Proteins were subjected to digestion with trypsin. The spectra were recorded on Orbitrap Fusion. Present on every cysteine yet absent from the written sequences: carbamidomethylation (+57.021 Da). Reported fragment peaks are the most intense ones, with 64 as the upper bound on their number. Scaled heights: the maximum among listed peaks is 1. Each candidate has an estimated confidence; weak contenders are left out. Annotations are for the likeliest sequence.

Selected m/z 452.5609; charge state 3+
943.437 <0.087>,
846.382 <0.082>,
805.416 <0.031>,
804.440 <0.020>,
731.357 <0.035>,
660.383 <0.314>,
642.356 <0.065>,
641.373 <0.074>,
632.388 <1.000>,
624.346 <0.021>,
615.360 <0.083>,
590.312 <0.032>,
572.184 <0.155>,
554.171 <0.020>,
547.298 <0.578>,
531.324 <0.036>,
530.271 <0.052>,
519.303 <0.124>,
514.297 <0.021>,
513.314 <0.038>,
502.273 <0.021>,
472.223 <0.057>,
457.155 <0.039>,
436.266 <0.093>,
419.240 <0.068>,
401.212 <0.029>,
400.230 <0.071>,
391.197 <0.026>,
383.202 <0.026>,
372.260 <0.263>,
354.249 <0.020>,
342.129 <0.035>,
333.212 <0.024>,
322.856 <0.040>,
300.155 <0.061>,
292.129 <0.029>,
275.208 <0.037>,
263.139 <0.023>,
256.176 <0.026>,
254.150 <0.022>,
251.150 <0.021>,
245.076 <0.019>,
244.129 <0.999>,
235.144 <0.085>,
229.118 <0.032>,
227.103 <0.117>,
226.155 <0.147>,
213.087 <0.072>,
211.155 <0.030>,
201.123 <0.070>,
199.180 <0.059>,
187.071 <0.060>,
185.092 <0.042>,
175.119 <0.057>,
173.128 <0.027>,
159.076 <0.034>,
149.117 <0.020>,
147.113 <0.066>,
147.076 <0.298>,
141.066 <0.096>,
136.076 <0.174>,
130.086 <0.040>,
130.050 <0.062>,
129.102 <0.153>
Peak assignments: {"y1+": 147.11, "y2+": 275.21, "y3+": 372.26, "y6+": 731.36, "y7+": 846.38, "y8+": 943.44, "y8++": 472.22, "b2+": 187.07, "b3+": 300.16, "y1-H2O+": 129.10, "y1-NH3+": 130.09, "y3-H2O+": 354.25, "y4-H2O++": 235.14, "a2+": 159.08}
ID: ADLIPDEDDPKK - 90%
Precursor mass error: -0.6 ppm; Intensity explained: 16%; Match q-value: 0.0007; Residues the ladder does not order: A1-D2, E7-D9
Likely interfering peptide: VYQIPQR (2+, m/z 452.26): y1+ 175.12, b2+ 263.14, b3+ 391.20, y3+ 400.23, y4+ 513.31, y5+ 641.37, y6+ 804.44